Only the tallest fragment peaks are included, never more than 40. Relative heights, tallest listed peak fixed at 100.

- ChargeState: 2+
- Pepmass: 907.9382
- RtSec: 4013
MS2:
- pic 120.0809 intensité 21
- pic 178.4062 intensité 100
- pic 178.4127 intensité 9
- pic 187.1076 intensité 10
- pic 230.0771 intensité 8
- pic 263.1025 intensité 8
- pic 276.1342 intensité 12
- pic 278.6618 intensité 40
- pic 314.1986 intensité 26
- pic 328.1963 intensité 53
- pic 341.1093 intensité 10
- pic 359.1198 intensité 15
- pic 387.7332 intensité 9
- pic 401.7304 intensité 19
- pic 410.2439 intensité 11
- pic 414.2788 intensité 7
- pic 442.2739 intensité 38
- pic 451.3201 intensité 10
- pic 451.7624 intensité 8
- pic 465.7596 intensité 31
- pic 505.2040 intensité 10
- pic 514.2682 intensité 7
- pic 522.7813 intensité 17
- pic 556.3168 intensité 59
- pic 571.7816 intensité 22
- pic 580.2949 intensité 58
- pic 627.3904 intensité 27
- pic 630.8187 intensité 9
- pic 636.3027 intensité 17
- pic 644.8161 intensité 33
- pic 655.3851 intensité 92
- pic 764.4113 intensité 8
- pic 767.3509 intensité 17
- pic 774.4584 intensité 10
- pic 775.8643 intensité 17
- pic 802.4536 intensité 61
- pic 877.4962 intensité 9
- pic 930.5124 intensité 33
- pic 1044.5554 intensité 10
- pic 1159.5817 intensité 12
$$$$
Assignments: [(442.2739, "b1"), (556.3168, "b2"), (655.3851, "b3"), (802.4536, "b4"), (930.5124, "b5"), (1044.5554, "b6"), (522.7813, "b6^2"), (1159.5817, "b7"), (580.2949, "b7^2"), (644.8161, "b8^2"), (775.8643, "b10^2"), (514.2682, "b6-NH3^2"), (571.7816, "b7-NH3^2"), (636.3027, "b8-NH3^2"), (767.3509, "b10-NH3^2"), (414.2788, "a1"), (627.3904, "a3"), (774.4584, "a4"), (230.0771, "int(ND)"), (263.1025, "int(FD)"), (276.1342, "int(FQ)"), (341.1093, "int(NDE-H2O)"), (359.1198, "int(NDE)"), (505.2040, "int(FQND)"), (120.0809, "Imm-F")]
Leading candidate: [TMTpro]-HNVFQNDEFDVF
Estimated confidence: 0.99
Other possibilities: none close
Mass error: +1.2 ppm
Share of listed intensity explained: 64%
Cleavages seen: 9 of 11
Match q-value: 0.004
Protein: Activating signal cointegrator 1 complex subunit 2 (ASCC2, Q9H1I8)
Residues: 537-548
Protein's organism: Homo sapiens
Precursor neutral mass: 1813.862 Da
Specificity: one end was not made by the enzyme

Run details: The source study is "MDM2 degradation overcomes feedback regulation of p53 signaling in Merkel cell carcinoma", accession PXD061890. Derived from Homo sapiens. Protein digestion was performed with trypsin. Mass spectrometer: Orbitrap Fusion Lumos. Fragmentation method: HCD.